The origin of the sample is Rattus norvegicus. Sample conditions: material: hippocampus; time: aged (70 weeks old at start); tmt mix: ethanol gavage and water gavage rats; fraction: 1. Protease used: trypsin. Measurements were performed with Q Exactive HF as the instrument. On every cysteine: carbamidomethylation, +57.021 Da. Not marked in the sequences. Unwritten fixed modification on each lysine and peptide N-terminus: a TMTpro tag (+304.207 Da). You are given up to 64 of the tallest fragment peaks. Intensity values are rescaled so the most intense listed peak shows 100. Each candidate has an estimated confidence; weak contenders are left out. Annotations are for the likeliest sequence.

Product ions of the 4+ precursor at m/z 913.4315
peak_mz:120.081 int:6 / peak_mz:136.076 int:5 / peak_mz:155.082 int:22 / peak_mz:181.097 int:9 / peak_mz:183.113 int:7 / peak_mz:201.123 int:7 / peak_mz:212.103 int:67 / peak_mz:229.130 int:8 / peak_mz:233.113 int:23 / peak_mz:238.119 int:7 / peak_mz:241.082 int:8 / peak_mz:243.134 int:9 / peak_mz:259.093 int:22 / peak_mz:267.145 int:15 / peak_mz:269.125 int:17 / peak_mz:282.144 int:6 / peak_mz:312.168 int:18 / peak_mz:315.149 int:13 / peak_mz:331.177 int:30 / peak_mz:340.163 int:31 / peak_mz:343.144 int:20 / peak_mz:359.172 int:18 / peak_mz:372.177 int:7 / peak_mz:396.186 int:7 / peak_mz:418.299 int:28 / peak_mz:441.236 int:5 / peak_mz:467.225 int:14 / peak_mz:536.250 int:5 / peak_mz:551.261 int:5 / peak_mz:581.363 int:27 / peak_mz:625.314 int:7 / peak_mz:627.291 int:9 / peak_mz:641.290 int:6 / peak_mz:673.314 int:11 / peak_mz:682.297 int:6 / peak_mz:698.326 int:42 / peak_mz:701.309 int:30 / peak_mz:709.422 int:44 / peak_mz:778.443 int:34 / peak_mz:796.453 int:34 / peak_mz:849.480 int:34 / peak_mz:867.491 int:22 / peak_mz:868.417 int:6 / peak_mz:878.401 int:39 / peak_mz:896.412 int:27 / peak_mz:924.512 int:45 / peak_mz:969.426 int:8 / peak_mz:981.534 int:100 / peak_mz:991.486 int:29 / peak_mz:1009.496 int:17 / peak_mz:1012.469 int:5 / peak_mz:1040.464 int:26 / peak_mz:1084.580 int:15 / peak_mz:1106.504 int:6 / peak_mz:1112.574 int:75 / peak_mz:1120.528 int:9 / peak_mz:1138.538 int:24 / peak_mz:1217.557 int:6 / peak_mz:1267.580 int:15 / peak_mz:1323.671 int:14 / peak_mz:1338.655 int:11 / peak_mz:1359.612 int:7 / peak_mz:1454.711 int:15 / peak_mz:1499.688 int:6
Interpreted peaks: {"233.11": "y2 +VD", "1499.69": "y16", "418.30": "b1 +L", "581.36": "b2 +Y", "709.42": "b3 +Q", "796.45": "b4 +S", "867.49": "b5 +A", "924.51": "b6 +G", "981.53": "b7 +G", "1112.57": "b8 +M", "1323.67": "b11 +PGG", "1454.71": "b12 +M", "778.44": "b4-H2O", "849.48": "b5-H2O", "1084.58": "a8", "155.08": "int. PG", "212.10": "int. PGG", "241.08": "int. EE-H2O", "243.13": "int. IE", "259.09": "int. EE", "269.13": "int. PGGG", "282.14": "int. PPS", "340.16": "int. PGGGA", "343.14": "int. GGMP", "359.17": "int. PGGF", "372.18": "int. IEE", "396.19": "int. PPSGG", "441.24": "int. PTIE", "467.23": "int. PPSGGA", "120.08": "imm. F", "136.08": "imm. Y"}
First choice: LYQSAGGMPGGMPGGFPGGGAPPSGGASSGPTIEEVD
Assignment confidence: high
Mods: only the fixed ones
Precursor error: -0.6 ppm
Bonds covered: 12 of 36
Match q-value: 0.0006
Precursor neutral mass: 3649.697 Da
Residues whose order the peaks leave open: P9-G11, P13-A21, P22-E35, V36-D37